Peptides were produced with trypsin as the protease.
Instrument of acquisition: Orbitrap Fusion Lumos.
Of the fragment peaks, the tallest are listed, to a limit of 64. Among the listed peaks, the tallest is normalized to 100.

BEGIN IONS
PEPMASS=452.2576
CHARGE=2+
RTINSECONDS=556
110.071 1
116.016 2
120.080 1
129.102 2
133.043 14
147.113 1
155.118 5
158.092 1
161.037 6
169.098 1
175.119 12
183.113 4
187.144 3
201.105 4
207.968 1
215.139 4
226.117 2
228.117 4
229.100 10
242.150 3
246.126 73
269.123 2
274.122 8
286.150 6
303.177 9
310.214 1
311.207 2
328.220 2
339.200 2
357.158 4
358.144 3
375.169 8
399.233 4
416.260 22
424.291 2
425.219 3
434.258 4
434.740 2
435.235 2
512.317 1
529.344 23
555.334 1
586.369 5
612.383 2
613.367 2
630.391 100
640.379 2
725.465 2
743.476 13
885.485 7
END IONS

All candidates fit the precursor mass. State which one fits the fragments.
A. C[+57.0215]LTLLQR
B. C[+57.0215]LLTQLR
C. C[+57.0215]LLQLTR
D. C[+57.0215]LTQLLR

The answer is A.

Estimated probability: 0.99
Fragment assignments:
ion	m/z
a1	133.043
y1-17	158.092
y1	175.119
int(LT-28)	187.144
int(LT)	215.139
int(LQ)	242.150
a2	246.126
b2	274.122
y2-17	286.150
y2	303.177
int(LTL-18)	310.214
int(LTL)	328.220
b3-18	357.158
b3	375.169
y3-17	399.233
y3	416.260
y4-17	512.317
y4	529.344
y5-18	612.383
y5-17	613.367
y5	630.391
y6-18	725.465
y6	743.476